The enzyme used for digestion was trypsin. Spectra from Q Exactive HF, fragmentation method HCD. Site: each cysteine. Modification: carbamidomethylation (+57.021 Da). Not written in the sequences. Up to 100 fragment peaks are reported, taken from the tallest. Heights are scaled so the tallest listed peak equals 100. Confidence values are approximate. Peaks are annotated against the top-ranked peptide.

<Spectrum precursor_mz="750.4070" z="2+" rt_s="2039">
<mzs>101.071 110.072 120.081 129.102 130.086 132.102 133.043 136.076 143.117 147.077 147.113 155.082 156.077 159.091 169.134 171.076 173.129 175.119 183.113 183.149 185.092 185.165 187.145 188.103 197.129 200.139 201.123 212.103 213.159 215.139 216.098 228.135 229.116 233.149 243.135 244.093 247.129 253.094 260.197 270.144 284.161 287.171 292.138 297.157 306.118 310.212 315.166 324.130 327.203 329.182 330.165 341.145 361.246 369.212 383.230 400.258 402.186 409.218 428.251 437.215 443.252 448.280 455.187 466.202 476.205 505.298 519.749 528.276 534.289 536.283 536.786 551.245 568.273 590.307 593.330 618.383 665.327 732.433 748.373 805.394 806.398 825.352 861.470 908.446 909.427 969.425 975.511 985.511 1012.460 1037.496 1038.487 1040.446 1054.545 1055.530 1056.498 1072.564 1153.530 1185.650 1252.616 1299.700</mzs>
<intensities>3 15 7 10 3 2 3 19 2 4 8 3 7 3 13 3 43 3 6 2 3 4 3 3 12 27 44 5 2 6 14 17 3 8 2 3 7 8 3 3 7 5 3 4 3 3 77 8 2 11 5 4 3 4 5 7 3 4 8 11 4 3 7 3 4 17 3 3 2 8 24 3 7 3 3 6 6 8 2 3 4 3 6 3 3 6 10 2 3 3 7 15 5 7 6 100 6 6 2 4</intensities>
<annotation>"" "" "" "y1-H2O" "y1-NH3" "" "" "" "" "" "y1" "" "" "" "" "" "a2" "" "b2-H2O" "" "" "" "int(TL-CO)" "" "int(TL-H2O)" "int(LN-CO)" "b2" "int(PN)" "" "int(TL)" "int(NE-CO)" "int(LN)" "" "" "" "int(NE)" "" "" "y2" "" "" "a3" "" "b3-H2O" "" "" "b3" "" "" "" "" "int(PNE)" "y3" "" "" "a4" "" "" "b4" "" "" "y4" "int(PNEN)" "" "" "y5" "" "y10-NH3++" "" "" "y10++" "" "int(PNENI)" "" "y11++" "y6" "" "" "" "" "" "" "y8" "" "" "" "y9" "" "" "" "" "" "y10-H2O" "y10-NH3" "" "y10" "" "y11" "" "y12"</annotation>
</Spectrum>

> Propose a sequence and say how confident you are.
SLNLPNENIGSTLK (firm)